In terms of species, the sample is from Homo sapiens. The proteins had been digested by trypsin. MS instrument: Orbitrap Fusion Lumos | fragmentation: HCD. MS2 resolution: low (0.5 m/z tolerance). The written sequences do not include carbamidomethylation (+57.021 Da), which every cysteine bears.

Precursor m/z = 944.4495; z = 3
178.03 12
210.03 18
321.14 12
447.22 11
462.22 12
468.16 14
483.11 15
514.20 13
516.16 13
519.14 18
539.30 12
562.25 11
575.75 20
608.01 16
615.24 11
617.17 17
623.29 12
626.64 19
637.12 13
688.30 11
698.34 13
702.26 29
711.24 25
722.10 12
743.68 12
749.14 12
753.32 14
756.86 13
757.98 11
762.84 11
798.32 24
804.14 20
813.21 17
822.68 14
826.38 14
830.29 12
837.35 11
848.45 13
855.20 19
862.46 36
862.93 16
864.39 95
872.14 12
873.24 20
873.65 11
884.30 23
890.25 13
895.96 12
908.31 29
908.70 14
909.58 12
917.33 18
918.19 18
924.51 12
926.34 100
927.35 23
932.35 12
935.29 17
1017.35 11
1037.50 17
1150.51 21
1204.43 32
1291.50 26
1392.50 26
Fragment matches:
321.14,y3
468.16,y4
798.32,y7
927.35,y8
1204.43,y10
1291.50,y11
1392.50,y12
623.29,b5
1037.50,b9
519.14,b9²⁺
1150.51,b10
575.75,b10²⁺
1017.35,b18²⁺
711.24,b13-H2O²⁺
862.46,b16-H2O²⁺
Peptide call: (carb)-TVNKHGDEIITSTTSNYETQTFSSK
Est. probability: 0.70
Other possibilities: -
Observed mass: 2830.327 Da